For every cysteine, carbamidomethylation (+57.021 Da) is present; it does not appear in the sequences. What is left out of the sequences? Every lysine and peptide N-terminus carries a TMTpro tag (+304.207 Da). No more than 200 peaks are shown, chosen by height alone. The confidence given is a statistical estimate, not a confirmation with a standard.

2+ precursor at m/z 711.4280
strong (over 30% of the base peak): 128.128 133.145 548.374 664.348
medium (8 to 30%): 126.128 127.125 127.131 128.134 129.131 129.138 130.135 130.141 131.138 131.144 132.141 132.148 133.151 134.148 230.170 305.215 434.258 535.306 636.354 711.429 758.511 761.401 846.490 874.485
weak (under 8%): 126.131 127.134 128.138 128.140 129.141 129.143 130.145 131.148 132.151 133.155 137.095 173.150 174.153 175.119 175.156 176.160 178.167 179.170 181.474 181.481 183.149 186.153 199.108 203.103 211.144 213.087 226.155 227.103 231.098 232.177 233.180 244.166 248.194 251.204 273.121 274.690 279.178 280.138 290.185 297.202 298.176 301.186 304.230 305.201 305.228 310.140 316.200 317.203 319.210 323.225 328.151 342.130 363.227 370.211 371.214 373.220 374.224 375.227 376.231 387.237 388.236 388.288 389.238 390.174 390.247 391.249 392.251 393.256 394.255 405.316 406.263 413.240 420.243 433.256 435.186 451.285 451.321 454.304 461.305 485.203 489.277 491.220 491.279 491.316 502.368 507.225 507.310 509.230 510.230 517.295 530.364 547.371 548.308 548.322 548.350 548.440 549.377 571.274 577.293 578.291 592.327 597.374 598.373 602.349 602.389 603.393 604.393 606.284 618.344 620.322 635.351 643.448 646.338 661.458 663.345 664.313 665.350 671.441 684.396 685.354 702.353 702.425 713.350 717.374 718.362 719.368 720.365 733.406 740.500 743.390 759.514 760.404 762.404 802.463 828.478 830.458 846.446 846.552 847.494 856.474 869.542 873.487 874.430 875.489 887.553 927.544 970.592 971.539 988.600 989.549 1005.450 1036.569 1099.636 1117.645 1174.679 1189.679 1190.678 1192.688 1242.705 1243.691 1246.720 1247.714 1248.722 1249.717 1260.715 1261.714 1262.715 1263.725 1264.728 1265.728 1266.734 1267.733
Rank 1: ETEPIPK (confidence 0.99)
Formula: C52[13C]14H110N10[15N]4O19
Precursor error: -0.6 ppm
Intensity explained: 84%
From protein: Triple functional domain protein (Trio, Q0KL02)
Position in protein: 2408-2414
Observed mass: 1420.841 Da
Peaks accounted for: [(548.374, "y2"), (133.145, "reporter"), (128.128, "reporter"), (664.348, "b3"), (130.135, "reporter"), (126.128, "reporter"), (129.138, "reporter"), (874.485, "b5"), (129.131, "reporter"), (134.148, "reporter"), (131.144, "reporter"), (128.134, "reporter"), (127.125, "reporter"), (132.148, "reporter"), (434.258, "b1"), (127.131, "reporter"), (131.138, "reporter"), (761.401, "b4"), (132.141, "reporter"), (133.151, "reporter"), (846.490, "a5"), (758.511, "y4"), (711.429, "p 2+"), (130.141, "reporter"), (535.306, "b2"), (636.354, "a3"), (305.215, "intact tag"), (451.321, "y1"), (406.263, "a1"), (646.338, "b3-H2O"), (183.149, "int. PI-CO"), (661.458, "y3"), (507.310, "a2"), (988.600, "y6"), (869.542, "y5-H2O"), (211.144, "int. PI"), (549.377, "y2 M+1"), (517.295, "b2-H2O"), (328.151, "int. TEP"), (743.390, "b4-H2O"), (856.474, "b5-H2O"), (231.098, "int. TE"), (887.553, "y5"), (665.350, "b3 M+1"), (702.425, "p-H2O 2+"), (227.103, "int. EP"), (530.364, "y2-H2O"), (875.489, "b5 M+1"), (129.141, "reporter"), (762.404, "b4 M+1"), (733.406, "a4"), (127.134, "reporter"), (131.148, "reporter"), (847.494, "a5 M+1"), (128.138, "reporter"), (128.140, "reporter"), (213.087, "int. TE-H2O"), (129.143, "reporter"), (759.514, "y4 M+1"), (126.131, "reporter"), (130.145, "reporter"), (133.155, "reporter"), (740.500, "y4-H2O"), (203.103, "int. TE-CO"), (132.151, "reporter"), (971.539, "b6"), (970.592, "y6-H2O"), (310.140, "int. TEP-H2O"), (643.448, "y3-H2O"), (199.108, "int. EP-CO")]

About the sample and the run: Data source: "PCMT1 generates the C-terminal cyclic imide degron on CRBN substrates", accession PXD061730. Organisms in this study: Homo sapiens and Mus musculus. The proteins were cleaved with trypsin. Tandem mass spectra were obtained on Orbitrap Eclipse by means of HCD fragmentation.